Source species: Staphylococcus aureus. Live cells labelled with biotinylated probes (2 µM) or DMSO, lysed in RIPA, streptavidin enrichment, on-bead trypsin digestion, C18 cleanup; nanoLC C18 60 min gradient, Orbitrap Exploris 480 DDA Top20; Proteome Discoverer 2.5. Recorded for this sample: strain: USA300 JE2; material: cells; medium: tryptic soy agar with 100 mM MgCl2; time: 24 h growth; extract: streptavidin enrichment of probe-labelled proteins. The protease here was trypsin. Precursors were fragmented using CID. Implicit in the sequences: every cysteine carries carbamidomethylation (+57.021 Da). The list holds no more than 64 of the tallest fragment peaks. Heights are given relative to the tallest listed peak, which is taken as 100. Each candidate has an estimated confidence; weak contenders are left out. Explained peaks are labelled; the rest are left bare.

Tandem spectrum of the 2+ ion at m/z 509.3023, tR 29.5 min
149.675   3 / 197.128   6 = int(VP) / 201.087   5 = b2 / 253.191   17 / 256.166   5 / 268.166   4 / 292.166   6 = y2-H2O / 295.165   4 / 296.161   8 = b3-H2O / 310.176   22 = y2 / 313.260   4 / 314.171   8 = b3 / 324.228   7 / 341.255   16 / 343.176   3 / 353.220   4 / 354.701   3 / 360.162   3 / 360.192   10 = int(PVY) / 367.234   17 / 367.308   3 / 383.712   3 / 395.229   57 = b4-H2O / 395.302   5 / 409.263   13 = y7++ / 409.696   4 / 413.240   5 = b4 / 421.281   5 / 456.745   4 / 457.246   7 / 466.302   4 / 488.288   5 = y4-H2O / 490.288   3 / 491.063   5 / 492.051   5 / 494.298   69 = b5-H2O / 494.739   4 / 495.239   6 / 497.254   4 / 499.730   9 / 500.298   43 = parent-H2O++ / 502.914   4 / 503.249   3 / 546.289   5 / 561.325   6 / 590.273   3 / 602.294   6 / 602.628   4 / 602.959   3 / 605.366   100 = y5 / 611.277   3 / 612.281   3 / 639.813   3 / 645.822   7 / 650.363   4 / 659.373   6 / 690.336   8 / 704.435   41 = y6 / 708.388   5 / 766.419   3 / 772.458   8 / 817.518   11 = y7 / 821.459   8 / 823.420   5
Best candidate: EAIVVPVYK, probability 0.98
Modifications: none
Formula: C49H80N10O13
Theoretical neutral mass: 1016.5906 Da
Precursor error: -0.6 ppm
Intensity explained: 61%
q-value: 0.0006
Measured neutral mass: 1016.590 Da